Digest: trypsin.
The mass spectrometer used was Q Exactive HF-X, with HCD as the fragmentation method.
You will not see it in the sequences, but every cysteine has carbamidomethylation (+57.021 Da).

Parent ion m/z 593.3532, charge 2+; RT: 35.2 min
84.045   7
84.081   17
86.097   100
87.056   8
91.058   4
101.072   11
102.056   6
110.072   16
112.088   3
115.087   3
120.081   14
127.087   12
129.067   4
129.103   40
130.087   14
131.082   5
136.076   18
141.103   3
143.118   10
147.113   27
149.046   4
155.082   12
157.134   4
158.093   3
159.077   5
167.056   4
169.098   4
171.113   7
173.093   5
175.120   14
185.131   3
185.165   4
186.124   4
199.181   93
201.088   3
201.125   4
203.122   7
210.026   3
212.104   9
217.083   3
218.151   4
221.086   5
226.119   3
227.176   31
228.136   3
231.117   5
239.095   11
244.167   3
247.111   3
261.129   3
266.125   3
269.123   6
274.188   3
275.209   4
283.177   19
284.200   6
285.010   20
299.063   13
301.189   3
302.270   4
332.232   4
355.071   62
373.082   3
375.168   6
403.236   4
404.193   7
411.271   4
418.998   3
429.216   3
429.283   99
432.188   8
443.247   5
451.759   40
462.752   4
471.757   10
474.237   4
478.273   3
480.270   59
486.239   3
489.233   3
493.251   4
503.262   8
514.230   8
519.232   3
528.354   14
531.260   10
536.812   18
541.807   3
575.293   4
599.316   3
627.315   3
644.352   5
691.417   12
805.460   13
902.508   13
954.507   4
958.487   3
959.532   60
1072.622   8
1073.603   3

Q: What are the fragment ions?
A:
147.113,y1
275.209,y2
332.232,y3
429.283,y4
528.354,y5
691.417,y6
805.460,y7
403.236,y7^2
902.508,y8
451.759,y8^2
959.532,y9
480.270,y9^2
1072.622,y10
536.812,y10^2
227.176,b2
284.200,b3
129.103,y1-18
130.087,y1-17
411.271,y4-18
443.247,y8-17^2
471.757,y9-17^2
478.273,b5-17
199.181,a2
127.087,internal GP-28
143.118,internal LG-28
155.082,internal GP
171.113,internal LG
186.124,internal GK
212.104,internal PN
283.177,internal PGK
375.168,internal PNY
432.188,internal GPNY
474.237,internal PNYV
84.081,K-17 immonium
86.097,L/I immonium
87.056,N immonium
136.076,Y immonium

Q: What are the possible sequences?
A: ILGPNYVPGKK [0.99]

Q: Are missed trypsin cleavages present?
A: 1 in total, after K10.